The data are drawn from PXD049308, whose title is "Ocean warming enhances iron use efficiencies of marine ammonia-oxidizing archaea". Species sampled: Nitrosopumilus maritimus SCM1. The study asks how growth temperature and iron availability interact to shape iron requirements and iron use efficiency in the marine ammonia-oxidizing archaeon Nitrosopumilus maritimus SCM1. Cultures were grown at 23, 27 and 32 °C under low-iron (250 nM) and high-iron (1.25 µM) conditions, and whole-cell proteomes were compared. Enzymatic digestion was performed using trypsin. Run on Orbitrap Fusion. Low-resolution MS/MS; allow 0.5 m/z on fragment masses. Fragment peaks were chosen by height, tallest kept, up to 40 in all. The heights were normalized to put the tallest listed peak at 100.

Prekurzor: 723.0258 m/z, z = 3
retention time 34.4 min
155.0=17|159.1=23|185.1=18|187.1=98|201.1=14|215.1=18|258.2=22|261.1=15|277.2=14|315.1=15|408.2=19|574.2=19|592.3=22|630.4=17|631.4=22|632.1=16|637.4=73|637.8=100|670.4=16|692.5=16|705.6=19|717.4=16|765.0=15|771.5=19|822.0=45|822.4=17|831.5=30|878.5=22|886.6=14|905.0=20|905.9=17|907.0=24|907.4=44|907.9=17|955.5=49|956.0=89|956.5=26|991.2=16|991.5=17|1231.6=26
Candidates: {"GEAPGIDLAFDHIGQTHFNK": "probable, 90%"}
Theoretical neutral mass: 2166.0494 Da
Error: +2.8 ppm
Intensity explained: 48%
Bond coverage: 8 of 19
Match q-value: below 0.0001
Organism: Nitrosopumilus maritimus
Neutral mass: 2166.056 Da
Residues the ladder does not order: G1-E2, D7-I13, G14-H17, N19-K20
Annotated peaks:
* 637.8 = y17 3+
* 187.1 = b2
* 956.0 = y17 2+
* 822.0 = y14 2+
* 907.4 = y16 2+
* 831.5 = y7
* 159.1 = a2
* 878.5 = y15 2+
* 258.2 = b3
* 408.2 = y3
* 991.2 = y18 2+
* 717.4 = prec-H2O 3+
* 261.1 = y2